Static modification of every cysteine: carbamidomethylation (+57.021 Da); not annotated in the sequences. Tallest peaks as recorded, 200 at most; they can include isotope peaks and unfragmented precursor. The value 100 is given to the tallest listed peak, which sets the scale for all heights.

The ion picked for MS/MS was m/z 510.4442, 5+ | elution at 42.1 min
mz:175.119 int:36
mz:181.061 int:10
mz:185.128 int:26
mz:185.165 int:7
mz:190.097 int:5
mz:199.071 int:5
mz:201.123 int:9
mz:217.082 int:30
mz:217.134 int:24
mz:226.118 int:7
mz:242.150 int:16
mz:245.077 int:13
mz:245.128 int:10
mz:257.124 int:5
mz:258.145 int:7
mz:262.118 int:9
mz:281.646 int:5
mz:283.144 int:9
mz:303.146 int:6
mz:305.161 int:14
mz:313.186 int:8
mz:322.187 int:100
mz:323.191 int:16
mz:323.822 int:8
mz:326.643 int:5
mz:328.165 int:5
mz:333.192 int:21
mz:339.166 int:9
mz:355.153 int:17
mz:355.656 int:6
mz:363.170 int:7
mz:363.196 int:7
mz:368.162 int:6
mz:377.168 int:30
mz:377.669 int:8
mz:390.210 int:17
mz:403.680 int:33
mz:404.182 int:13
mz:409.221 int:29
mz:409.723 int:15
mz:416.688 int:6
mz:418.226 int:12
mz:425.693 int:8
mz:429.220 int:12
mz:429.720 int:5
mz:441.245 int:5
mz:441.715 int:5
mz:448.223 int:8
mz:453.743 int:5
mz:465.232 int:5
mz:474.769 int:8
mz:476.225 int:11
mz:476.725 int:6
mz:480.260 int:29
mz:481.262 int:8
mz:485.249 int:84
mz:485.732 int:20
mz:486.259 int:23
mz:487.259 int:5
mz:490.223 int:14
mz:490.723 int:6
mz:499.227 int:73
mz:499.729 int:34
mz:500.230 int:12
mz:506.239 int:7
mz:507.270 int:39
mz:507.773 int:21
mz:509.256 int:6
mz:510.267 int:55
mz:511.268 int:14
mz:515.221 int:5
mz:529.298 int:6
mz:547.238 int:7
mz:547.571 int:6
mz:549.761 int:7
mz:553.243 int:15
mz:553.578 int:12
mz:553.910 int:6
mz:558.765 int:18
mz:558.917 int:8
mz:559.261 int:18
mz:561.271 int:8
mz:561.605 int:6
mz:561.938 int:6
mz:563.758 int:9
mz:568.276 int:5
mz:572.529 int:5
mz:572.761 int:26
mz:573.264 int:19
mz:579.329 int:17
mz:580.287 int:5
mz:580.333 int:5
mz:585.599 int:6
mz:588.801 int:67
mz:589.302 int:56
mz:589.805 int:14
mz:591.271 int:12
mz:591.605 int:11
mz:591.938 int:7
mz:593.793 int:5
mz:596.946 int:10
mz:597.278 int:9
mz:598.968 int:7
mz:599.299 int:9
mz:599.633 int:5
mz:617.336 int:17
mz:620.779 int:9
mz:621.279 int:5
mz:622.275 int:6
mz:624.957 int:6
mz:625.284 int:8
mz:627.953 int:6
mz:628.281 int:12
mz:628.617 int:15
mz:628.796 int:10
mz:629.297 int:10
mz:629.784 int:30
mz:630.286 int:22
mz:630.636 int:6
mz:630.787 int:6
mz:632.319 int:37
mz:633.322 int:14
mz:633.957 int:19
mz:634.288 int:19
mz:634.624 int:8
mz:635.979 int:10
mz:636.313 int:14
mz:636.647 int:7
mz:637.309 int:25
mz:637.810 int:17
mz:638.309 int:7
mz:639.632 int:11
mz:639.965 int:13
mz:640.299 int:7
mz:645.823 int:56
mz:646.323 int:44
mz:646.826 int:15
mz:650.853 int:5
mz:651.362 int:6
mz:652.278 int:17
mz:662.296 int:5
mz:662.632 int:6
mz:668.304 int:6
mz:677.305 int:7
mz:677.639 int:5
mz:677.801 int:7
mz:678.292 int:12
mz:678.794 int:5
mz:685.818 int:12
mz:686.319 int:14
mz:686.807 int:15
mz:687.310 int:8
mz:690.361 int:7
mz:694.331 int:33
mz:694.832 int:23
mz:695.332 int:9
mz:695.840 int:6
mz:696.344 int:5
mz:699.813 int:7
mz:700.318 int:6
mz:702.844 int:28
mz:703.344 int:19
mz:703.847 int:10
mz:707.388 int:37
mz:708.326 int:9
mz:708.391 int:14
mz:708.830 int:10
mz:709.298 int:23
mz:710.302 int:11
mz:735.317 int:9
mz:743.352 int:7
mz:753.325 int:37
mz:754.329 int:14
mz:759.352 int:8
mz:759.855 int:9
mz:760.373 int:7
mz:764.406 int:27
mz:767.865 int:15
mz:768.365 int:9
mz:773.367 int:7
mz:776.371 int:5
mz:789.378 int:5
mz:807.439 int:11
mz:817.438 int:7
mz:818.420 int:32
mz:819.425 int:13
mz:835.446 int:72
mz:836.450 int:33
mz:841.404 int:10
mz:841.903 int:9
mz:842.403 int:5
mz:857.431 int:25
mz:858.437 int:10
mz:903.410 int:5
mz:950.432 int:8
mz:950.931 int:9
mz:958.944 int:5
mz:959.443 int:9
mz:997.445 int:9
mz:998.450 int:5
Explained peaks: 175.119 -> y1 +R | 322.187 -> y2 +F | 485.249 -> y3 +Y | 632.319 -> y4 +F | 760.373 -> y5 +Q | 857.431 -> y6 +P | 429.220 -> y6^2 | 507.270 -> y7^2 +R | 588.801 -> y8^2 +Y | 645.823 -> y9^2 +N | 702.844 -> y10^2 +N | 776.371 -> y11^2 +F | 599.299 -> y13^3 +PF | 245.077 -> b2 +DE | 515.221 -> b5 +GGR | 652.278 -> b6 +H | 326.643 -> b6^2 | 753.325 -> b7 +T | 377.168 -> b7^2 | 425.693 -> b8^2 +P | 997.445 -> b9 +F | 499.227 -> b9^2 | 572.761 -> b10^2 +F | 629.784 -> b11^2 +N | 686.807 -> b12^2 +N | 596.946 -> b15^3 +YRP | 958.944 -> b16^2 +Q | 639.632 -> b16^3 | 305.161 -> y2-NH3 | 743.352 -> y5-NH3 | 580.287 -> y8-NH3^2 | 637.309 -> y9-NH3^2 | 694.331 -> y10-NH3^2 | 767.865 -> y11-NH3^2 | 841.404 -> y12-NH3^2 | 735.317 -> b7-H2O | 368.162 -> b7-H2O^2 | 416.688 -> b8-H2O^2 | 490.223 -> b9-H2O^2 | 563.758 -> b10-H2O^2 | 620.779 -> b11-H2O^2 | 678.292 -> b12-NH3^2 | 950.432 -> b16-NH3^2 | 217.082 -> a2 | 217.134 -> PF-CO internal | 226.118 -> PQ internal | 245.128 -> PF internal | 262.118 -> FN internal | 506.239 -> PFFN internal | 323.191 -> y2 M+1 | 377.669 -> b7^2 M+1 | 429.720 -> y6^2 M+1 | 490.723 -> b9-H2O^2 M+1 | 499.729 -> b9^2 M+1 | 500.230 -> b9^2 M+2 | 507.773 -> y7^2 M+1 | 573.264 -> b10^2 M+1 | 589.302 -> y8^2 M+1 | 589.805 -> y8^2 M+2 | 597.278 -> b15^3 M+1 | 599.633 -> y13^3 M+1 | 621.279 -> b11-H2O^2 M+1 | 630.286 -> b11^2 M+1 | 630.787 -> b11^2 M+2 | 633.322 -> y4 M+1 | 637.810 -> y9-NH3^2 M+1 | 638.309 -> y9-NH3^2 M+2 | 639.965 -> b16^3 M+1 | 640.299 -> b16^3 M+2 | 646.323 -> y9^2 M+1 | 646.826 -> y9^2 M+2 | 678.794 -> b12-NH3^2 M+1 | 687.310 -> b12^2 M+1 | 694.832 -> y10-NH3^2 M+1 | 695.332 -> y10-NH3^2 M+2 | 695.840 -> y10-NH3^2 M+3 | 703.344 -> y10^2 M+1 | 703.847 -> y10^2 M+2 | 754.329 -> b7 M+1 | 768.365 -> y11-NH3^2 M+1 | 841.903 -> y12-NH3^2 M+1 | 842.403 -> y12-NH3^2 M+2 | 858.437 -> y6 M+1 | 950.931 -> b16-NH3^2 M+1 | 959.443 -> b16^2 M+1 | 998.450 -> b9 M+1
Interpretation: DEGGRHTPFFNNYRPQFYFR
Probability correct: 99%
Alternatives: -
Modified residues: none
Chemical formula: C118H158N34O31
Monoisotopic mass: 2547.1832 Da
Mass error: +0.5 ppm
Intensity explained: 54%
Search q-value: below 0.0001
Organism: Cupriavidus necator
Order taken from the database: D1-E2, G3-R5

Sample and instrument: The sample was taken from Cupriavidus necator H16. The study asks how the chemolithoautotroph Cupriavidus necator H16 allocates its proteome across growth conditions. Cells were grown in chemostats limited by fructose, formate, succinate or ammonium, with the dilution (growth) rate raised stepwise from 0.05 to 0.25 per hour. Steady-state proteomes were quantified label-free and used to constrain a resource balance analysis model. Sample conditions: strain: H16 (DSM 428); genome: GCA_000009285.2; material: whole cells; setting: chemostat steady state; medium: minimal medium, ammonium limitation (fructose carbon source); dilution rate: 0.20 per hour. Protease for the digest: trypsin. Spectra were recorded on Q Exactive HF using HCD fragmentation.